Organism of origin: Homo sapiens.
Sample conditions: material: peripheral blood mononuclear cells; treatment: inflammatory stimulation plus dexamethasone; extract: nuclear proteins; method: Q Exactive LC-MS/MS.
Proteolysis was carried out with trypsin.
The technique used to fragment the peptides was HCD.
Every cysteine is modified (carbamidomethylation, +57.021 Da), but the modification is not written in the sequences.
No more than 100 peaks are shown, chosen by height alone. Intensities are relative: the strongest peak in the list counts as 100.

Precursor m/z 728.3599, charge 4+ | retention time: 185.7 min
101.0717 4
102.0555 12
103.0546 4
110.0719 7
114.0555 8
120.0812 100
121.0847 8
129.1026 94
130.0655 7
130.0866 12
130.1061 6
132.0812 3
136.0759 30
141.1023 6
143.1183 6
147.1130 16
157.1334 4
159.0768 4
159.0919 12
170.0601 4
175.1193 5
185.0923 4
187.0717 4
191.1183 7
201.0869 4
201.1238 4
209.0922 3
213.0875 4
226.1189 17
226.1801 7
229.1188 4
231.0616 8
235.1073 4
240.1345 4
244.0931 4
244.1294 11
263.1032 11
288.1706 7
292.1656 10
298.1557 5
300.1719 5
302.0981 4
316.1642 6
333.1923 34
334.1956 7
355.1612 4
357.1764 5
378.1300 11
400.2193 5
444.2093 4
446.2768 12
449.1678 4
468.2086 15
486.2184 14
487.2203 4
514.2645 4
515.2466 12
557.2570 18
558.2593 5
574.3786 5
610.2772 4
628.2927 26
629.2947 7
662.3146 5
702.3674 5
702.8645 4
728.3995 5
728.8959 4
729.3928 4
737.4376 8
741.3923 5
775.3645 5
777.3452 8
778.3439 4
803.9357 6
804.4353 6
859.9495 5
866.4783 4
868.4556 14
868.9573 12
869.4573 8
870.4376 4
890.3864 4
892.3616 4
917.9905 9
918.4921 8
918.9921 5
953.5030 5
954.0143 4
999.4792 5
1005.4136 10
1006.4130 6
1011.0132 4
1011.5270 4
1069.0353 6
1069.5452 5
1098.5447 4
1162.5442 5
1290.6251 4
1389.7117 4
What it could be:
1. [+42.0106]-ADKEAAFDDAVEERVINEEYKIWK | confident
Modifications: acetylation on the N-terminus
Chemical formula: C130H196N32O44
Theoretical neutral mass: 2909.4083 Da
Mass error: +0.7 ppm
Backbone bonds with an ion: 17 of 23
Organism: Homo sapiens
Observed mass: 2909.410 Da
Fragment annotation: imm E (102.0555), b1 (114.0555), imm F (120.0812), imm F isotope (121.0847), y1-H2O (129.1026), y1-NH3 (130.0866), y1-H2O isotope (130.1061), imm Y (136.0759), y1 (147.1130), internal DA-CO (159.0768), imm W (159.0919), internal DA (187.0717), a2 (201.0869), internal VE-CO (201.1238), internal VE (229.1188), internal DD (231.0616), internal FD-CO (235.1073), internal NE (244.0931), internal DK (244.1294), internal FD (263.1032), internal YK (292.1656), internal IW (300.1719), internal DDA (302.0981), y2-NH3 (316.1642), y2 (333.1923), y2 isotope (334.1956), b3 (357.1764), internal FDD (378.1300), internal KEAA (400.2193), internal DKEA (444.2093), y3 (446.2768), internal AFDD (449.1678), b4-H2O (468.2086), b4 (486.2184), b4 isotope (487.2203), internal VEER (514.2645), b5 (557.2570), b5 isotope (558.2593), y4 (574.3786), b6-H2O (610.2772), b6 (628.2927), b6 isotope (629.2947), y5 (737.4376), b7 (775.3645), y12++ (803.9357), y12++ isotope (804.4353), y13-NH3++ (859.9495), y6 (866.4783), y13++ (868.4556), y13++ isotope (868.9573), y13++ 2nd isotope (869.4573), b8 (890.3864), y14++ (917.9905), y14++ isotope (918.4921), y14++ 2nd isotope (918.9921), y15++ (953.5030), b9 (1005.4136), b9 isotope (1006.4130), y16++ (1011.0132)